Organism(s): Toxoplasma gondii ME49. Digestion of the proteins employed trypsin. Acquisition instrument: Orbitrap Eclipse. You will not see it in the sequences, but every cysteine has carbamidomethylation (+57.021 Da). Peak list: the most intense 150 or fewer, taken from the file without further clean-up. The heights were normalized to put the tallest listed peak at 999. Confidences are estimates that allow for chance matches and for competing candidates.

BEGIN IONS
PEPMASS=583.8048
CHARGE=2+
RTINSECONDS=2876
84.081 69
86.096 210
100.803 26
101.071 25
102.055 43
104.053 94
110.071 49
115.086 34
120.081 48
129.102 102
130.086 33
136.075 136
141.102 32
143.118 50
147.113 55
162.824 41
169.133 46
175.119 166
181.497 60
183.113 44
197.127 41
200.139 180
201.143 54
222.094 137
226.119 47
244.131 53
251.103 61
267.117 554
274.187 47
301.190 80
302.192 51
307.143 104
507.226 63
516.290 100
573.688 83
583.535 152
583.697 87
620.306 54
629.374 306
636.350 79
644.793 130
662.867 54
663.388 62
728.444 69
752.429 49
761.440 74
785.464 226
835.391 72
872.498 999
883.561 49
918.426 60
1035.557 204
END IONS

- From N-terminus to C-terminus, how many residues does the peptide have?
  Its length is 10 residues.

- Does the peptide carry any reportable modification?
  Nope.

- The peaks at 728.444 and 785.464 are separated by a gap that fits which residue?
  Difference 57.020, in line with glycine (G) (residue mass 57.021).

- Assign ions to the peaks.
    175.119 y1
  274.187 y2
  516.290 y4
  629.374 y5
  728.444 y6
  785.464 y7
  872.498 y8
  1035.557 y9
  267.117 a2
  226.119 int. SGV-18
  244.131 int. SGV
  251.103 int. YS
  86.096 L/I immonium
  101.071 Q immonium
  104.053 M immonium
  136.075 Y immonium

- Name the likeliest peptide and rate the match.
  MYSGVLNQVR [firm]

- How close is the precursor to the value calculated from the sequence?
  m/z (calc) = 583.8030; error = +3.1 ppm.

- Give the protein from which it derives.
  Exportin 1, putative (TGME49_249530, S8G0P0), residues 449 to 458.